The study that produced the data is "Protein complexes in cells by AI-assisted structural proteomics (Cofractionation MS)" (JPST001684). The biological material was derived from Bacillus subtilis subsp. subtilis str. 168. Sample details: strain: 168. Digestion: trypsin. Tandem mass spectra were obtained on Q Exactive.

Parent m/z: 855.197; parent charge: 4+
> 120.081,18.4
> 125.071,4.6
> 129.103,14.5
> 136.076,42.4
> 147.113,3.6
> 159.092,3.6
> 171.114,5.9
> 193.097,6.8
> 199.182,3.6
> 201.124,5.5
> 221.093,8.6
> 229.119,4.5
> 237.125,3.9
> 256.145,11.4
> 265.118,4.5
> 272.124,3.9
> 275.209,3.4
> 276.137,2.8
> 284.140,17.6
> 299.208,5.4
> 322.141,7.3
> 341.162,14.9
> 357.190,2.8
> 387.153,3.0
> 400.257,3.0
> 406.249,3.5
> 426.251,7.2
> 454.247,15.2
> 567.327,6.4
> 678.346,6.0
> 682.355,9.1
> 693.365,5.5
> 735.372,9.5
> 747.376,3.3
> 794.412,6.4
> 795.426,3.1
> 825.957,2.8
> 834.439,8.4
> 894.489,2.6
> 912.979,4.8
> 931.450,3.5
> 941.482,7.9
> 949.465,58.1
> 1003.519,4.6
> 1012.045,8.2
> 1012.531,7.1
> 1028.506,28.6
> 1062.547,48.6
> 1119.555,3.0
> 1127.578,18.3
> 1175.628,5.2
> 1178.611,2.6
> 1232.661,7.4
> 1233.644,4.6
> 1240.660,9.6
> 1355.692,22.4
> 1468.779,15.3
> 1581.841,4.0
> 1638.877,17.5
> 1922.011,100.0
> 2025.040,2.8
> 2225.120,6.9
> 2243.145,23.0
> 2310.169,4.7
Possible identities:
  KAVTYDGVDLIGYTPWGIIDIVSFTTGEMKK: confident, 99%
Modified residues: none | Chemical formula: C158H245N35O47S | Theoretical neutral mass: 3416.7578 Da | Intensity explained: 93% | Bond coverage: 25 of 30 | Protein match: Aryl-phospho-beta-D-glucosidase BglA (bglA, P42973) | Location: 410-440 | Protein's organism: Bacillus subtilis | Neutral mass: 3416.759 Da | Order taken from the database: K1-V3, Y5-D6, T26-E28
Peak identities: y17 (1922.011), b9 (949.465), b10 (1062.547), imm. Y (136.076), y9 (1028.506), y20 (2243.145), y12 (1355.692), imm. F (120.081), y10 (1127.578), int PW (284.140), y15 (1638.877), y13 (1468.779), int PWGI (454.247), int PWG (341.162), y1-H2O (129.103), int PW-CO (256.145), y11 (1240.660), b7 (735.372), int PWGIID (682.355), int GY (221.093), b8 (834.439), y18++ (1012.045), y8 (941.482), b12 (1232.661), int GYT (322.141), y20-H2O (2225.120), int GY-CO (193.097), int PWGII (567.327), y7 (794.412), b6 (678.346), int AV (171.114), int VT (201.124), y6 (693.365), b3 (299.208), b11 (1175.628), y16++ (912.979), y18-NH3++ (1003.519), int DL (229.119), int TY (265.118), y14 (1581.841), int DGV (272.124), int TY-CO (237.125), imm. W (159.092), y1 (147.113), y3 (406.249), b9-H2O (931.450), y2 (275.209), int DGVD (387.153), b4 (400.257), int WGI (357.190), y21++ (1178.611)